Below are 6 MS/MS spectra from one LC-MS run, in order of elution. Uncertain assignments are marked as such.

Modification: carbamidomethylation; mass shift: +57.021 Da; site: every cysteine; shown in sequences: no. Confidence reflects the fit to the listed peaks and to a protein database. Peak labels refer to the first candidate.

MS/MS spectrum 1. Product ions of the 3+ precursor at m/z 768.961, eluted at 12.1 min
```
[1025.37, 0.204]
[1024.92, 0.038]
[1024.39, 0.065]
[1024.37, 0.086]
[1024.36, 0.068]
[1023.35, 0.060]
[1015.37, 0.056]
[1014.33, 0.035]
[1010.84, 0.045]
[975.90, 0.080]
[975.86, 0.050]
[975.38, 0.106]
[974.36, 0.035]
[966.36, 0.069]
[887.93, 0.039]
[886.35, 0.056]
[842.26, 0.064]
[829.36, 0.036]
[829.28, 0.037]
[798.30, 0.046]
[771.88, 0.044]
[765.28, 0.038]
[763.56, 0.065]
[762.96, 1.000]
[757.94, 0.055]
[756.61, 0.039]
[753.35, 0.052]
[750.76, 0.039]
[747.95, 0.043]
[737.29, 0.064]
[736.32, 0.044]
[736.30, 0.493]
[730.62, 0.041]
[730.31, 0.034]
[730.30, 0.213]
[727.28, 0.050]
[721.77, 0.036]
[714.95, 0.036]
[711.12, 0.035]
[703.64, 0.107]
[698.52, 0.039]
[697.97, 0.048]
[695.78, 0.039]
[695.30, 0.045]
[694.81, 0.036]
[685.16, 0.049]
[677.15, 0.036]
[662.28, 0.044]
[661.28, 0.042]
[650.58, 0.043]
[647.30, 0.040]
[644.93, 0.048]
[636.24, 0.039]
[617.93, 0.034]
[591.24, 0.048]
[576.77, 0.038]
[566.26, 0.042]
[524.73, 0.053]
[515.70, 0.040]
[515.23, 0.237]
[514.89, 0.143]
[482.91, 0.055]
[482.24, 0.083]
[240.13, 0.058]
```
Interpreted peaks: 762.96 = parent-H2O 3+, 736.30 = parent-H3PO4 3+, 975.38 = y18-H3PO4 2+, 1024.37 = y18 2+, 1023.35 = b18 2+, 1015.37 = y18-H2O 2+, 886.35 = y7, 524.73 = b10-H3PO4 2+, 753.35 = b8-H3PO4, 975.86 = y17 2+, 798.30 = y14-NH3 2+, 661.28 = b13-H3PO4 2+, 636.24 = b5, 1014.33 = b18-H2O 2+, 974.36 = b18-H3PO4 2+
Top candidate: EKPNS(ph)GGTKS(ph)DSASDS(ph)QEIK
Match confidence: 20%
Alternatives: EKPNS(ph)GGTKS(ph)DSAS(ph)DSQEIK (15%); EKPNS(ph)GGTKSDS(ph)ASDS(ph)QEIK (10%); EKPNS(ph)GGTKSDS(ph)AS(ph)DSQEIK (10%)
Positional isomers that this scan does not fully resolve.

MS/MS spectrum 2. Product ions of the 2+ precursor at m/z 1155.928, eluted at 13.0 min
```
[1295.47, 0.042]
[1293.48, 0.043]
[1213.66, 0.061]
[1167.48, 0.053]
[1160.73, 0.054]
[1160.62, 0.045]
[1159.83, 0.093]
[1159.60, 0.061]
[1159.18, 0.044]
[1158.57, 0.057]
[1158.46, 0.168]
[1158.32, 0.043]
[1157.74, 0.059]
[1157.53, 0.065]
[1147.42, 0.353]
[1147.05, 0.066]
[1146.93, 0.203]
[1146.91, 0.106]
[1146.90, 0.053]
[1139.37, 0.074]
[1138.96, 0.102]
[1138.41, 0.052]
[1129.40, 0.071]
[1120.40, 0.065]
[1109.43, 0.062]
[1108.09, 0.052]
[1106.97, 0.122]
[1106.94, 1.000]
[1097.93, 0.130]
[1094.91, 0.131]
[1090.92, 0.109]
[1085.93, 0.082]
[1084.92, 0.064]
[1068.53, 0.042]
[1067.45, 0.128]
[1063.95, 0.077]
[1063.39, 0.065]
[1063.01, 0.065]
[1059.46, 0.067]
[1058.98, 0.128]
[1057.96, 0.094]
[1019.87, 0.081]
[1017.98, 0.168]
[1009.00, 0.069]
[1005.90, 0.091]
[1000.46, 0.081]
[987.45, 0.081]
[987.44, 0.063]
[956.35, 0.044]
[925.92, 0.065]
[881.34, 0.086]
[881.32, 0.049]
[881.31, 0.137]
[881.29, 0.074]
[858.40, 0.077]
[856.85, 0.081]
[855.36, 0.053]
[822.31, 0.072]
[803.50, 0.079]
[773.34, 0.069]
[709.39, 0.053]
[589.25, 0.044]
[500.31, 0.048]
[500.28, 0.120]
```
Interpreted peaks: 1106.94 = parent-H3PO4 2+, 1147.42 = parent-NH3 2+, 881.31 = b8, 500.28 = y4, 1146.91 = parent-H2O 2+, 1019.87 = y16 2+, 1063.39 = y17 2+, 855.36 = y7, 1293.48 = y10
Top candidate: GQSQTS(ph)PDHRS(ph)DTSS(ph)PEVR
Match confidence: 30%
Alternatives: GQS(ph)QTSPDHRS(ph)DTSS(ph)PEVR (5%)
Positional isomers that this scan does not fully resolve.

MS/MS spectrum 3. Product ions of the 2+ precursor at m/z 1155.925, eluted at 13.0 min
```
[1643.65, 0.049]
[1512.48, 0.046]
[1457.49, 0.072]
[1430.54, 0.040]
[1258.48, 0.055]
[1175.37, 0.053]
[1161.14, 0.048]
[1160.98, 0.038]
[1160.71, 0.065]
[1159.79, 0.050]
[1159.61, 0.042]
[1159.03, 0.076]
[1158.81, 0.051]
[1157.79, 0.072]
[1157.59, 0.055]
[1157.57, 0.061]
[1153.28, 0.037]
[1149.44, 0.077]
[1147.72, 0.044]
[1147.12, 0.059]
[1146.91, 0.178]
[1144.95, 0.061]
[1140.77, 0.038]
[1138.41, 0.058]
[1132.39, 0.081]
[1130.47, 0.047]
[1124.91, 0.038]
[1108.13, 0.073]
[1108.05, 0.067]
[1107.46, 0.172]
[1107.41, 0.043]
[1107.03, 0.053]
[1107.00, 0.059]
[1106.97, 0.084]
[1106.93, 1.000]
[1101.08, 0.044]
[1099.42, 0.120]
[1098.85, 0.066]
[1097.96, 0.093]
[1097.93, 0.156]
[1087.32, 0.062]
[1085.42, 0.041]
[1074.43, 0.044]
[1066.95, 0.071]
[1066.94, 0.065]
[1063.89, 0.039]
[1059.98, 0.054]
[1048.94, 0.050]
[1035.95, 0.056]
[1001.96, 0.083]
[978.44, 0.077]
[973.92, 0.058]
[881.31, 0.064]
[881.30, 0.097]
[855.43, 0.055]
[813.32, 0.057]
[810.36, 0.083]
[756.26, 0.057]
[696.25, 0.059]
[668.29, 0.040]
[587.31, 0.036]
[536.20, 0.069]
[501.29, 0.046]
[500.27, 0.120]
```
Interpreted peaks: -
Top candidate: none found

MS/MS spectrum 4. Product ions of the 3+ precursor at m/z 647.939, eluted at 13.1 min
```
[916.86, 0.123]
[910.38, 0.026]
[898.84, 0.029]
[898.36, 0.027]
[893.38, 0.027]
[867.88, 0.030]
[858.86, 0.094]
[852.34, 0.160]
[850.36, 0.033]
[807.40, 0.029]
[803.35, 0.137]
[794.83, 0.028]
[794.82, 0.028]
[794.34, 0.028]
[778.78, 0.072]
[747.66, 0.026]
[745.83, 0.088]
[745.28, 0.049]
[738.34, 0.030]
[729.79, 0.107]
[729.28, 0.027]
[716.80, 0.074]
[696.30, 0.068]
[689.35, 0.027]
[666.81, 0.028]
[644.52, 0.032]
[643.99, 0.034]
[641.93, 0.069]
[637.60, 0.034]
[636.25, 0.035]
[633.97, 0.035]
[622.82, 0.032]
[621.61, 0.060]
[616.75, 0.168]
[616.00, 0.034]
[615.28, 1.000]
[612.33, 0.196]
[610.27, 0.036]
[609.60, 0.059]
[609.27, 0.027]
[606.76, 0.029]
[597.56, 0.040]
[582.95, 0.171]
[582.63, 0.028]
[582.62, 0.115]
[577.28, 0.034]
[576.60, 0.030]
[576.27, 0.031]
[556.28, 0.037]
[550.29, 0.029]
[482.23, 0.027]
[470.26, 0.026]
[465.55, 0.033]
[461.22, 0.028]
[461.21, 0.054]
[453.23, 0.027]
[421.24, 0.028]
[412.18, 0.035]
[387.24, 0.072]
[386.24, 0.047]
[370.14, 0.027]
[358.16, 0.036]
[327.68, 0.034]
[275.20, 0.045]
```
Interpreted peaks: 615.28 = parent-H3PO4 3+, 612.33 = y6, 616.75 = b11-H3PO4 2+, 729.79 = b13-H3PO4 2+, 716.80 = y13 2+, 778.78 = b13 2+, 641.93 = parent-H2O 3+, 386.24 = y4, 461.22 = b8-H2O 2+, 794.83 = y15-H3PO4 2+, 421.24 = b8-H3PO4 2+
Top candidate: RVSS(ph)SRSVS(ph)GS(ph)PEPAAK
Match confidence: 10%
Alternatives: RVSS(ph)S(ph)RSVSGS(ph)PEPAAK (10%); RVSS(ph)SRS(ph)VSGS(ph)PEPAAK (10%); RVS(ph)SSRSVS(ph)GS(ph)PEPAAK (10%)
Positional isomers that this scan does not fully resolve.

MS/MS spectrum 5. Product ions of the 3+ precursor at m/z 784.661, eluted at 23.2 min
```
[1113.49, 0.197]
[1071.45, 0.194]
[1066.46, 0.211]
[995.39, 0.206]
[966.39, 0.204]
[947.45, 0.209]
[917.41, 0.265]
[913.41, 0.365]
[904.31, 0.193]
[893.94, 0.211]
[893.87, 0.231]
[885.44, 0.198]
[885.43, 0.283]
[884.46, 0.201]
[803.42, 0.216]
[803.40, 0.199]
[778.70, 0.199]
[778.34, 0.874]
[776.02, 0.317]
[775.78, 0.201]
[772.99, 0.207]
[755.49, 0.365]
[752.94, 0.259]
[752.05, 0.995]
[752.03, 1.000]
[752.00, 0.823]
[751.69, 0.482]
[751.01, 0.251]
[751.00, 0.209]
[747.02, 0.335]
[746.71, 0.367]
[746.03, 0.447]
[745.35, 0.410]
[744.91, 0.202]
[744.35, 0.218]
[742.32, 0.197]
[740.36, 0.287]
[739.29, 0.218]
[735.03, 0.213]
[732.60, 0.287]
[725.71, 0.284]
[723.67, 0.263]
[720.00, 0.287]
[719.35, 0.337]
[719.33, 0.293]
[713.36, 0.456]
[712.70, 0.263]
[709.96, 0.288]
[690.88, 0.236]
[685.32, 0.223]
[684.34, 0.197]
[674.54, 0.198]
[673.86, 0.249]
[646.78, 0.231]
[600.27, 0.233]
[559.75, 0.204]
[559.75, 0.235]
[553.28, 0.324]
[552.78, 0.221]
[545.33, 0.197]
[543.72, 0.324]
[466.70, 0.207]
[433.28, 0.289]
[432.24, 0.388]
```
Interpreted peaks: 752.00 = parent-H3PO4 3+, 432.24 = y4, 803.42 = y7, 995.39 = b17-H2O 2+, 559.75 = b10 2+, 545.33 = y5, 904.31 = b15 2+
Top candidate: VEHGS(ph)GLTRTPS(ph)S(ph)EEISPTK
Match confidence: 20%
Alternatives: VEHGSGLTRT(ph)PS(ph)S(ph)EEISPTK (10%); VEHGS(ph)GLTRT(ph)PSS(ph)EEISPTK (10%)
Positional isomers that this scan does not fully resolve.

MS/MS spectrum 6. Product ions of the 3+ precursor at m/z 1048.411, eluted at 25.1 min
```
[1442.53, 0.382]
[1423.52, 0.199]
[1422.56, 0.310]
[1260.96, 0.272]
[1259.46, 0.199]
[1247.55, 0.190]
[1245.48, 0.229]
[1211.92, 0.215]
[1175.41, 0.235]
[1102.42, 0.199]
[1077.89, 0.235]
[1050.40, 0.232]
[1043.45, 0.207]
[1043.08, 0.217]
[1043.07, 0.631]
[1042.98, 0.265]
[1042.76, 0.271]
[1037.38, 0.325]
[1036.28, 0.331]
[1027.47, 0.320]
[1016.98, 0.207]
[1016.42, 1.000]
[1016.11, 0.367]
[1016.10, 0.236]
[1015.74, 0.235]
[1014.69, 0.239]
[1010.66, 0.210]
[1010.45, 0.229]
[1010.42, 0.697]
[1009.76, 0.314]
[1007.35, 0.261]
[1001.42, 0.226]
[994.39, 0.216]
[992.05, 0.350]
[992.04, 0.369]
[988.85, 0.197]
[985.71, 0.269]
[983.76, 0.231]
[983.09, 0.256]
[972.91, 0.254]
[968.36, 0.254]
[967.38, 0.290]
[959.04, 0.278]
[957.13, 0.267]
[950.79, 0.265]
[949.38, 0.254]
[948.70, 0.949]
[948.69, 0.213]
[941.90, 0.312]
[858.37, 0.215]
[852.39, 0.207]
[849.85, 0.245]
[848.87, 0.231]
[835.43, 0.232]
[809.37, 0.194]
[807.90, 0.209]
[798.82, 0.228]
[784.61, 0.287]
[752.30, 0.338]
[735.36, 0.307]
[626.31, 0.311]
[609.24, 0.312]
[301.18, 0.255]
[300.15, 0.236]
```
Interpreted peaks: -
Top candidate: no peptide assigned

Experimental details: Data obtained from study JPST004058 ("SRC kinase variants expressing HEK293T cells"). The sample was obtained from Homo sapiens. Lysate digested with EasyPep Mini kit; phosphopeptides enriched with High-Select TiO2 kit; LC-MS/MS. The sample was digested using trypsin.